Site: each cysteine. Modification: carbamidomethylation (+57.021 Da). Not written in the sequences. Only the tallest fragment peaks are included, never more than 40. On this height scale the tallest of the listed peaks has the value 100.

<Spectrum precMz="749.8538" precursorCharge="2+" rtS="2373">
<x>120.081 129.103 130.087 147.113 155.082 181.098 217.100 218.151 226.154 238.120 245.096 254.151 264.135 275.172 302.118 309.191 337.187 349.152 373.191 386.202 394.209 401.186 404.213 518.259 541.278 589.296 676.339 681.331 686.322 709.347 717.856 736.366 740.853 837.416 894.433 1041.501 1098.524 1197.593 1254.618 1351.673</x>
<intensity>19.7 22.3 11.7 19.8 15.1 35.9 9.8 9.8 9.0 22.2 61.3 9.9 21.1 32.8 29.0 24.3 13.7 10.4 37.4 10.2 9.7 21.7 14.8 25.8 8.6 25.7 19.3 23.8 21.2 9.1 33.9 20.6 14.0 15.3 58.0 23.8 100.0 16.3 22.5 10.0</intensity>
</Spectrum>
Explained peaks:
* 147.113 = y1
* 218.151 = y2
* 275.172 = y3
* 404.213 = y4
* 518.259 = y5
* 589.296 = y6
* 736.366 = y7
* 837.416 = y8
* 894.433 = y9
* 1041.501 = y10
* 1098.524 = y11
* 1197.593 = y12
* 1254.618 = y13
* 1351.673 = y14
* 676.339 = y14^2+
* 245.096 = b2
* 302.118 = b3
* 401.186 = b4
* 129.103 = y1-H2O
* 130.087 = y1-NH3
* 386.202 = y4-H2O
* 181.098 = b2-CH4SO
* 238.120 = b3-CH4SO
* 337.187 = b4-CH4SO
* 394.209 = b5-CH4SO
* 541.278 = b6-CH4SO
* 217.100 = a2
* 373.191 = a4
* 717.856 = parent-CH4SO^2+
* 740.853 = parent-H2O^2+
* 155.082 = internal PG
* 254.151 = internal PGV
* 120.081 = imm F
Peptide: M[Oxidation]PGVGFGTFANEGAK [99%]
Chemical formula: C66H99N17O21S
Calculated mass: 1497.6922 Da
Matched intensity: 87%
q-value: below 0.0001
Organism: Gibberella zeae
Observed mass: 1497.693 Da
Stretches of unproven order: none

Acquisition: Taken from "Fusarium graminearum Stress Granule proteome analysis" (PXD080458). Sample from Fusarium graminearum. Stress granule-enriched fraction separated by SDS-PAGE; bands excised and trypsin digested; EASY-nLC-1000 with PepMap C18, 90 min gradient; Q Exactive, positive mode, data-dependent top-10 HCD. Conditions of this sample: extract: stress granule-enriched fraction. Protein digestion was performed with trypsin. MS/MS acquired on Q Exactive.